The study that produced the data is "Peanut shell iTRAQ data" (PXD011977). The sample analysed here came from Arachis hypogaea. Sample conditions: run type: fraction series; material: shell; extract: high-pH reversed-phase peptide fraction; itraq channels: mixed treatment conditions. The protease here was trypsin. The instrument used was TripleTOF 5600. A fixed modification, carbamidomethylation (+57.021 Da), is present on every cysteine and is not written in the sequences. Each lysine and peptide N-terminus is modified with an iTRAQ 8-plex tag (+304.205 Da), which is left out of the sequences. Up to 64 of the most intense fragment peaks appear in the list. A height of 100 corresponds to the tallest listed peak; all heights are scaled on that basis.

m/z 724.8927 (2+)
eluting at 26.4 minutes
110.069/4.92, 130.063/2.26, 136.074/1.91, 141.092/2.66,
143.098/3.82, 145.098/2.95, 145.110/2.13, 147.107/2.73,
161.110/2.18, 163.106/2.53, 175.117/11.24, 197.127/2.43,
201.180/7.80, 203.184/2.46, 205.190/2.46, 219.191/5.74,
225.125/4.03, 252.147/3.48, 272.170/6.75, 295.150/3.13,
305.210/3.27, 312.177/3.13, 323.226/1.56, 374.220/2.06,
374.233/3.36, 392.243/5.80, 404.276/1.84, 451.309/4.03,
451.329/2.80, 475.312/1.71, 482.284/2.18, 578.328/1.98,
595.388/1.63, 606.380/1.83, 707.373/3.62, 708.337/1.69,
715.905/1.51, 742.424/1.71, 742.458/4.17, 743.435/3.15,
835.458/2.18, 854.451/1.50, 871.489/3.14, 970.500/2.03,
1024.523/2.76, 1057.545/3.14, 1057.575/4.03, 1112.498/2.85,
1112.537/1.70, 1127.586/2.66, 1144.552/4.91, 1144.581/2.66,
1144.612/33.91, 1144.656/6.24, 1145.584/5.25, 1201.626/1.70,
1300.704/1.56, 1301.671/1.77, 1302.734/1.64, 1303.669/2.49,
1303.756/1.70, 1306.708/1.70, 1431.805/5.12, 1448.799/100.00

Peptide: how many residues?
Residues: 9.

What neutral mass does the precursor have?
1447.771 Da, i.e. (m/z − 1.00728) × 2.

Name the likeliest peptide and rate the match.
SWEFLGLHR (very strong)

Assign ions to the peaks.
Imm-H: 110.069
y1: 175.117
y2-17: 295.150
whole tag: 305.210
y2: 312.177
b1: 392.243
y4: 482.284
b2: 578.328
b3: 707.373
prec-18^2: 715.905
y6: 742.424
b4: 854.451
y7: 871.489
b6: 1024.523
y8: 1057.545
prec: 1448.799

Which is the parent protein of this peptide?
Subtilisin-like protease (Ahy_B04g073515, A0A444ZQM9), residues 154 to 162 (not unique: other genes encoding it, 5).

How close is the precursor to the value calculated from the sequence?
The error is -11.8 ppm relative to the theoretical m/z of 724.9012.